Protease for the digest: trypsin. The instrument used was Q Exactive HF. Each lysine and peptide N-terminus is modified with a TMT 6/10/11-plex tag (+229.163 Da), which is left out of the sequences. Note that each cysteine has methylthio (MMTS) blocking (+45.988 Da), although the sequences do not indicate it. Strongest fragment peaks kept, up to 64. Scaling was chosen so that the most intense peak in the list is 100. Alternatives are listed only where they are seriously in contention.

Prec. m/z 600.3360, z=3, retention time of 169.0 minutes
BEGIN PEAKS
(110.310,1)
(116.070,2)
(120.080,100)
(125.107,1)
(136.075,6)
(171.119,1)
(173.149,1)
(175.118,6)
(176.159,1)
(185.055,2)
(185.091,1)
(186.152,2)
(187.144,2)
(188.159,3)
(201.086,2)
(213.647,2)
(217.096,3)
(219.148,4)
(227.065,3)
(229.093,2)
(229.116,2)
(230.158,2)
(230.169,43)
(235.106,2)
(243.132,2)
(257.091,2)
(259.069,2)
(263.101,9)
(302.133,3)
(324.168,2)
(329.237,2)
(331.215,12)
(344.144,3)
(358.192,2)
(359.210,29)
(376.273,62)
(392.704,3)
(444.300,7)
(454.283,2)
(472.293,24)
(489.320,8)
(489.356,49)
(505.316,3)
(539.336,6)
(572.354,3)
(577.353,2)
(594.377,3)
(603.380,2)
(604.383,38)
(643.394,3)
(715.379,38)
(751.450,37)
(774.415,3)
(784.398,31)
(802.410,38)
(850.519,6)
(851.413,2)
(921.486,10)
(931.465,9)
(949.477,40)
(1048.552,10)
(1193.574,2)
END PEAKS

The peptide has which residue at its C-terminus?
Lysine, K.

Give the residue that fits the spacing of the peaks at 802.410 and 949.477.
The spacing comes out at 147.067. That corresponds to phenylalanine (F), residue mass 147.068.

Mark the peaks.
imm(F) at 120.08, internal SF-H2O at 217.10, internal DI at 229.12, intact tag at 230.17, internal SF at 235.11, internal FD at 263.10, a1 at 331.22, b1 at 359.21, y1 at 376.27, a2 at 444.30, b2-H2O at 454.28, b2 at 472.29, y2 at 489.36, a3 at 572.35, y3 at 604.38, b4 at 715.38, y4 at 751.45, a5 at 774.42, b5-H2O at 784.40, b5 at 802.41, y5 at 850.52, a6 at 921.49, b6-H2O at 931.47, b6 at 949.48, b7 at 1048.55

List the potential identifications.
ELQDSFVFDIK
Reliability: high
Competing matches: none

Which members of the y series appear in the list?
y1, y2, y3, y4 and y5.

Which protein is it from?
GRB2-associated-binding protein 2 (Gab2, Q9Z1S8, Mus musculus), residues 81 to 91 (not unique: other genes encoding it, 1).

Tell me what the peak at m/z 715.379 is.
m/z 715.379, ion b4, the first 4 residues (ELQD), charge 1+.

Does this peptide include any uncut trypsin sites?
No site was missed.